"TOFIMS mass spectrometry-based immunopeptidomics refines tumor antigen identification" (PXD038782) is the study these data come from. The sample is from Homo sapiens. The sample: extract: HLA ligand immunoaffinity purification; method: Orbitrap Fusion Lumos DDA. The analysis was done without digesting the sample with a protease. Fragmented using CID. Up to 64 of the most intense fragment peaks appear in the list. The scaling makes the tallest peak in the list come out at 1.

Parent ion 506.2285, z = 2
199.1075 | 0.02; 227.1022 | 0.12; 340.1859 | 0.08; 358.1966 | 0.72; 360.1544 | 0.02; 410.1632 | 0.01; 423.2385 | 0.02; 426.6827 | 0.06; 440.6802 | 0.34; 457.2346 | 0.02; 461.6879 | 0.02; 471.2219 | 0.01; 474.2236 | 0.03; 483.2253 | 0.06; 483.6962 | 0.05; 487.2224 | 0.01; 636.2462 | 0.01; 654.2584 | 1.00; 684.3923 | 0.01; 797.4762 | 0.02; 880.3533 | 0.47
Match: DPFFM[+15.9949]PEI
Est. probability: 90%
Lower-ranked matches: n/a
Mods: oxidation on M5; Calculated mass: 1010.4419 Da; Mass error: +0.5 ppm; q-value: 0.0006; Measured neutral mass: 1010.442 Da; Residues whose order the peaks leave open: D1-F3, F4-M5, P6-E7
Peak identities: int PE-CO (199.1075), int PE (227.1022), y3-H2O (340.1859), y3 (358.1966), b3 (360.1544), y4-H2O (487.2224), b5-H2O (636.2462), b5 (654.2584), b7 (880.3533)